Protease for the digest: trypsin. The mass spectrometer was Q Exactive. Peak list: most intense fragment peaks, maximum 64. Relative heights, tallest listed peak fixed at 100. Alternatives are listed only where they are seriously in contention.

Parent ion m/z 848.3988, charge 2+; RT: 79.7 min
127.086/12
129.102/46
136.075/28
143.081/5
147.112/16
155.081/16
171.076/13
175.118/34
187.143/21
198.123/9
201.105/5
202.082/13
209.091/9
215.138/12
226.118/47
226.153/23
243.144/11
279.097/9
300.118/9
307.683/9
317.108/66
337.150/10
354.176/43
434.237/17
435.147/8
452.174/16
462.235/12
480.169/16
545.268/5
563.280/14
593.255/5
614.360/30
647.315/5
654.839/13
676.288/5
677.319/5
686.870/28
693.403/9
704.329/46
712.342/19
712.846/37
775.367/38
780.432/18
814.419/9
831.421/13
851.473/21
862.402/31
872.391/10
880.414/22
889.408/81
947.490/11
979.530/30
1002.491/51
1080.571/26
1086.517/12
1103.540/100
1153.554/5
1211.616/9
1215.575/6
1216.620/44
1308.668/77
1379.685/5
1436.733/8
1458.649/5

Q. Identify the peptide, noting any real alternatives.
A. SNDYLTLNAGSQQER (prob. 0.99)

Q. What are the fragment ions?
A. 136.075: immonium Y, 175.118: y1, 187.143: int. LT-CO, 202.082: b2, 215.138: int. LT, 279.097: int. DY, 317.108: b3, 452.174: a4, 480.169: b4, 593.255: b5, 676.288: b6-H2O, 704.329: y6, 775.367: y7, 889.408: y8, 1002.491: y9, 1086.517: y10-NH3, 1103.540: y10, 1216.620: y11, 1379.685: y12

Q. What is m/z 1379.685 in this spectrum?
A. m/z 1379.685 is labelled y12, which refers to the last 12 residues (YLTLNAGSQQER), charge 1+.

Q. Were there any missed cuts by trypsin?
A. None present.

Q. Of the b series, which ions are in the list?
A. b2, b3, b4 and b5.